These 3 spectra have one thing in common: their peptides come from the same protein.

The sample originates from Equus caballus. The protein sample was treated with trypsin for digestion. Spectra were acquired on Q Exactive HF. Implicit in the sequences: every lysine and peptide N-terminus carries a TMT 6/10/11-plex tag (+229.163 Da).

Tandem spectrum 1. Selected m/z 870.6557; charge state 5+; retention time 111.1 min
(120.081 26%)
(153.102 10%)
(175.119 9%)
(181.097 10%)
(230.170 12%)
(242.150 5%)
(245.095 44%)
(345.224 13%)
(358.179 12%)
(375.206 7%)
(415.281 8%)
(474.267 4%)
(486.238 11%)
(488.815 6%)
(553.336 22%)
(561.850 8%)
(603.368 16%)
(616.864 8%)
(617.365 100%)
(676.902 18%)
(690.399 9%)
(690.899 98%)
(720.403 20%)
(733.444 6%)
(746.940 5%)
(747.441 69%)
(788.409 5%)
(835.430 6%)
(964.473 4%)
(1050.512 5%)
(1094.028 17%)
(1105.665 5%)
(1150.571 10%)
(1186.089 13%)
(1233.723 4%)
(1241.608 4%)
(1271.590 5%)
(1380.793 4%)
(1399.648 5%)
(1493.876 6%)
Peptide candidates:
* KIEFEQFLPM[+15.9949]LQAISNNKDQGSYEDFVEGLR 98%
Fragment annotation: b6^2 = 617.37, b7^2 = 690.90, b8^2 = 747.44, int(PM[+15.9949]) = 245.10, imm. F = 120.08, b5^2 = 553.34, y6 = 720.40, y17^2 = 1094.03, y3 = 345.22, y19^2 = 1186.09, intact tag = 230.17, int(LPM[+15.9949]) = 358.18, int(PM[+15.9949]LQ) = 486.24, y18^2 = 1150.57, y1 = 175.12, b3^2 = 415.28, y7 = 835.43, b4^2 = 488.82, b8 = 1493.88, int(LQ) = 242.15, y16^2 = 1050.51, y11 = 1271.59, y12 = 1399.65, b5 = 1105.67, y4 = 474.27, y20-NH3^2 = 1241.61, b7 = 1380.79, y8 = 964.47, b6 = 1233.72

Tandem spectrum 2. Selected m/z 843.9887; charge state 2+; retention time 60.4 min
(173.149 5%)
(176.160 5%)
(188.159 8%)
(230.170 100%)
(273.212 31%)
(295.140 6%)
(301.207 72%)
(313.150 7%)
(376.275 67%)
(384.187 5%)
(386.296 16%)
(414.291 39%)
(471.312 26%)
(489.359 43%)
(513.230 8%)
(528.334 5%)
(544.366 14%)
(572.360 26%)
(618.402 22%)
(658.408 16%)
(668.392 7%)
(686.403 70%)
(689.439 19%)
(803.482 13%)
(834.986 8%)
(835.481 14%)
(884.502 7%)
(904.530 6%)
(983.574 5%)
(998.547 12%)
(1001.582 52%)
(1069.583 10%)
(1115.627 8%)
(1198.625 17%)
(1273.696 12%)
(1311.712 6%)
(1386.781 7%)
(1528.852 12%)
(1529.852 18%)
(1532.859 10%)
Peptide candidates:
* ALGTNPTNAEIK 99%
Fragment annotation: intact tag = 230.17, b1 = 301.21, b5 = 686.40, y1 = 376.28, y7 = 1001.58, y2 = 489.36, b2 = 414.29, a1 = 273.21, b3 = 471.31, b4 = 572.36, y3 = 618.40, y4 = 689.44, b10 = 1198.63, a5 = 658.41, a2 = 386.30, parent-NH3^2 = 835.48, a4 = 544.37, y5 = 803.48, y10 = 1273.70, b8 = 998.55, b9 = 1069.58, y8 = 1115.63, parent-H2O^2 = 834.99, int(PTNAE) = 513.23, b5-H2O = 668.39, y11 = 1386.78, b7 = 884.50, int(TNP) = 313.15, y6 = 904.53, b11 = 1311.71, int(TNP-H2O) = 295.14, int(PTNA) = 384.19, y7-H2O = 983.57

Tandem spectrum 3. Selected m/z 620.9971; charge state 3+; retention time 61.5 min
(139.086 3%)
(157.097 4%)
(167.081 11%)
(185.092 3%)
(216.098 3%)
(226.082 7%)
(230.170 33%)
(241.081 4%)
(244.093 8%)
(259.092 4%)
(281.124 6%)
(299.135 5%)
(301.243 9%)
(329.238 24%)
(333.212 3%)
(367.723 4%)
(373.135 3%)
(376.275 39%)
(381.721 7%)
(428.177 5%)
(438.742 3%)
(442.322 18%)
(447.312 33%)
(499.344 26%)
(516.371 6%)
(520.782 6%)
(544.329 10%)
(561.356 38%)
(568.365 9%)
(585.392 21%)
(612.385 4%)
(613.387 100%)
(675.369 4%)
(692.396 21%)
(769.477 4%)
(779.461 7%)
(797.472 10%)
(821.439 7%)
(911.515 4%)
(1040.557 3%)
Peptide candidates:
* VLGNPSNEEMNAK 99%
Fragment annotation: b4 = 613.39, y1 = 376.28, y3 = 561.36, y2 = 447.31, intact tag = 230.17, b3 = 499.34, b1 = 329.24, a4 = 585.39, y4 = 692.40, b2 = 442.32, int(PS-H2O) = 167.08, y3-NH3 = 544.33, b6 = 797.47, a1 = 301.24, int(NE) = 244.09, y5 = 821.44, b6-H2O = 779.46, int(NE-H2O) = 226.08, int(NPS-H2O) = 281.12, int(NPS) = 299.14, int(PSNE) = 428.18, int(PS-CO) = 157.10, b7 = 911.52, a6 = 769.48, int(EE-H2O) = 241.08, y4-NH3 = 675.37, int(EE) = 259.09, int(PS) = 185.09, int(NEE) = 373.14, int(NE-CO) = 216.10, b8 = 1040.56

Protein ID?
Myosin light chain 1/3, skeletal muscle isoform (MYL1, F7AX54).

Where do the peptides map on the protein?
ALGTNPTNAEIK (81-92), VLGNPSNEEMNAK (94-106), KIEFEQFLPMLQAISNNKDQGSYEDFVEGLR (107-137).

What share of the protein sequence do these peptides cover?
56 of the 194 residues, or 29%.